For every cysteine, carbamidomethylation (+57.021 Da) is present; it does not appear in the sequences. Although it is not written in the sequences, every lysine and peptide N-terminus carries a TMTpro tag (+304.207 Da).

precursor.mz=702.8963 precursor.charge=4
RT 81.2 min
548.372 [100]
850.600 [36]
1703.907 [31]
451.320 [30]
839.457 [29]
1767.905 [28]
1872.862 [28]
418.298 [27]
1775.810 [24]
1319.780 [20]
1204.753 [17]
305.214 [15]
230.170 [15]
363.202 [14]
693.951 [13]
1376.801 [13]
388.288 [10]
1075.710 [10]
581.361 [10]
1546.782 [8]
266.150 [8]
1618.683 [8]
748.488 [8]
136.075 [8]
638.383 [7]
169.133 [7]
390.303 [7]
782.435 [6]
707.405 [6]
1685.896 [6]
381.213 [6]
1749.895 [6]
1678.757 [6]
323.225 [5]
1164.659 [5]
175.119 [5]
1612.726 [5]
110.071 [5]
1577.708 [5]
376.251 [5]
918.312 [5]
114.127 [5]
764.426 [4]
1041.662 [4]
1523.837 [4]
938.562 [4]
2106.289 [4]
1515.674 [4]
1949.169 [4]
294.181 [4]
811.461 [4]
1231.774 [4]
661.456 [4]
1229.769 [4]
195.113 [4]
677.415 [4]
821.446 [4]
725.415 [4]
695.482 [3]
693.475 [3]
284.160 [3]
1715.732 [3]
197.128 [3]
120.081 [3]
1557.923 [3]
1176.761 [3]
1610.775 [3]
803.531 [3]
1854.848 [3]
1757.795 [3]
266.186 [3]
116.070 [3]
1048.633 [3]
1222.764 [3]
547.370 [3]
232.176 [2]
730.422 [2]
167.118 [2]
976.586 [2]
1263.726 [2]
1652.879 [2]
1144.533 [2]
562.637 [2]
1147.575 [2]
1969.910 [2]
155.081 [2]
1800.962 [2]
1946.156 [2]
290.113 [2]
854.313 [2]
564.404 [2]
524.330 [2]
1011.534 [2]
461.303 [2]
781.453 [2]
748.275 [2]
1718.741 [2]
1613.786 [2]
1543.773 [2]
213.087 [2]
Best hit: LKPQEN[Deamidated]GM[Oxidation]EDPPVSLPK 99%
Explained intensity: 52% | Bonds covered: 13 of 16 | Taxon: Mus musculus | Order not fixed by the main ion series: P3-Q4, P11-V13
Peak identities:
167.118	int. PP-28
169.133	int. PV-28
195.113	int. PP
197.128	int. PV
213.087	int. DP
266.150	int. PVS-18
284.160	int. PVS
294.181	int. PPV
305.214	intact tag
381.213	int. PPVS
390.303	a_1
418.298	b_1
451.320	y_1
548.372	y_2
661.456	y_3
748.488	y_4
850.600	b_2
1041.662	y_7
1075.710	b_4
1176.761	a_5
1204.753	b_5
1319.780	b_6
1376.801	b_7
1523.837	b_8
1652.879	b_9
1703.907	b_10-64
1749.895	b_10-18
1767.905	b_10
1800.962	b_11-64

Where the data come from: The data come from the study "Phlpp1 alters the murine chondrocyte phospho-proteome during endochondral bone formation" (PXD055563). The sample was prepared from Mus musculus. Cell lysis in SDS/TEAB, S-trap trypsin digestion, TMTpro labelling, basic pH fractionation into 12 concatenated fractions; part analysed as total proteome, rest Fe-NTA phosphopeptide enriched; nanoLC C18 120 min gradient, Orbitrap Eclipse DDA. The sample: material: chondrocytes; extract: total protein (unenriched); fraction: 06. The digesting enzyme was trypsin.